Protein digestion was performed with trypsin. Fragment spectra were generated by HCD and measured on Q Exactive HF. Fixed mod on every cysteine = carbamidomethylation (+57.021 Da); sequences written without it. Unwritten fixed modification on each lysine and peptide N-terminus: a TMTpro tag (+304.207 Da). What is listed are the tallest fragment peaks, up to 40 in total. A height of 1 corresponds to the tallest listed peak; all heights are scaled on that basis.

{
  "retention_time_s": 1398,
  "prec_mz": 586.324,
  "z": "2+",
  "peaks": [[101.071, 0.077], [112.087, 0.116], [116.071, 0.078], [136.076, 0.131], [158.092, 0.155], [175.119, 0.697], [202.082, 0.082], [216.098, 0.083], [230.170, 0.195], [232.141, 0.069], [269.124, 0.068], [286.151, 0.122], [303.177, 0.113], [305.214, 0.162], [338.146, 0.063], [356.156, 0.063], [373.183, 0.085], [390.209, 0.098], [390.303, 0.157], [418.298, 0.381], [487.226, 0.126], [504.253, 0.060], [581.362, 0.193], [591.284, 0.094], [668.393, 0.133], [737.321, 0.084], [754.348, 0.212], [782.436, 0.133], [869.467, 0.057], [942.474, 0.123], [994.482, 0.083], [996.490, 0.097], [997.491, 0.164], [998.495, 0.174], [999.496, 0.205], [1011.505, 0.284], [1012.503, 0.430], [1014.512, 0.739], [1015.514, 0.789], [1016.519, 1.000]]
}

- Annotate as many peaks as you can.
  175.12	y1 +R
303.18	y2 +Q
390.21	y3 +S
504.25	y4 +N
591.28	y5 +S
754.35	y6 +Y
418.30	b1 +I
581.36	b2 +Y
668.39	b3 +S
782.44	b4 +N
869.47	b5 +S
158.09	y1-17
286.15	y2-17
373.18	y3-17
487.23	y4-17
737.32	y6-17
390.30	a1
101.07	imm. Q
112.09	imm. R-17
136.08	imm. Y
305.21	whole tag

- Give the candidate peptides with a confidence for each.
  IYSNSQR 99%

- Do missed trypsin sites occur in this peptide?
  None.

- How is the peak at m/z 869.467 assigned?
  Ion b5 is the peak at m/z 869.467: the first 5 residues (IYSNS), charge 1+.

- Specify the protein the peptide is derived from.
  Small ribosomal subunit protein uS8c (rps8, P56801), residues 89 to 95.